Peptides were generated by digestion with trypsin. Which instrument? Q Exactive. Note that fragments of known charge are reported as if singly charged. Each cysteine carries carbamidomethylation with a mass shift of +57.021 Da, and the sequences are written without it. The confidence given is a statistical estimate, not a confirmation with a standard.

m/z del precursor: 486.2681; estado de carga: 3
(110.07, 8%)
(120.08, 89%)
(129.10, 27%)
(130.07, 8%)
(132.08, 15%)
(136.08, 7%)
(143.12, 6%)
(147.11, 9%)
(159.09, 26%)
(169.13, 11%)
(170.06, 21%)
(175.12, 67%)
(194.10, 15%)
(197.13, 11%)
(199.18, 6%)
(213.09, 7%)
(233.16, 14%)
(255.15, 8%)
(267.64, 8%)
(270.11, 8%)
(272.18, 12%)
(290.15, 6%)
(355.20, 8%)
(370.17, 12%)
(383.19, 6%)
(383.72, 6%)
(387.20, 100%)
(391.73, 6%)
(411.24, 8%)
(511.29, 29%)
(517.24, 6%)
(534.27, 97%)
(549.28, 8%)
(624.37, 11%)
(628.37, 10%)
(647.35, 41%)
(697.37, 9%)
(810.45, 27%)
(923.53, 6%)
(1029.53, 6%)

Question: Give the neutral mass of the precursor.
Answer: Evaluating 3 × (m/z − 1.00728) gives 1455.782 Da.

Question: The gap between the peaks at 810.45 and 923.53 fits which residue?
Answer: A difference of 113.08 is observed; it matches leucine or isoleucine (L/I), residue mass 113.08.

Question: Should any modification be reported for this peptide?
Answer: No, there is none to report.

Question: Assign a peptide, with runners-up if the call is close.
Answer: {"WLKPDGLIFPDR": "99%"}

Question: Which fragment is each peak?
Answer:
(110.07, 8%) unknown
(120.08, 89%) immonium F
(129.10, 27%) unknown
(130.07, 8%) unknown
(132.08, 15%) unknown
(136.08, 7%) unknown
(143.12, 6%) unknown
(147.11, 9%) unknown
(159.09, 26%) immonium W
(169.13, 11%) unknown
(170.06, 21%) unknown
(175.12, 67%) y1
(194.10, 15%) y3^2
(197.13, 11%) unknown
(199.18, 6%) unknown
(213.09, 7%) int PD
(233.16, 14%) unknown
(255.15, 8%) unknown
(267.64, 8%) y4^2
(270.11, 8%) int PDG
(272.18, 12%) a2
(290.15, 6%) y2
(355.20, 8%) unknown
(370.17, 12%) y3-NH3
(383.19, 6%) int PDGL
(383.72, 6%) unknown
(387.20, 100%) y3
(391.73, 6%) unknown
(411.24, 8%) b3-NH3
(511.29, 29%) unknown
(517.24, 6%) y4-NH3
(534.27, 97%) y4
(549.28, 8%) unknown
(624.37, 11%) unknown
(628.37, 10%) unknown
(647.35, 41%) y5
(697.37, 9%) b6
(810.45, 27%) b7
(923.53, 6%) b8
(1029.53, 6%) y9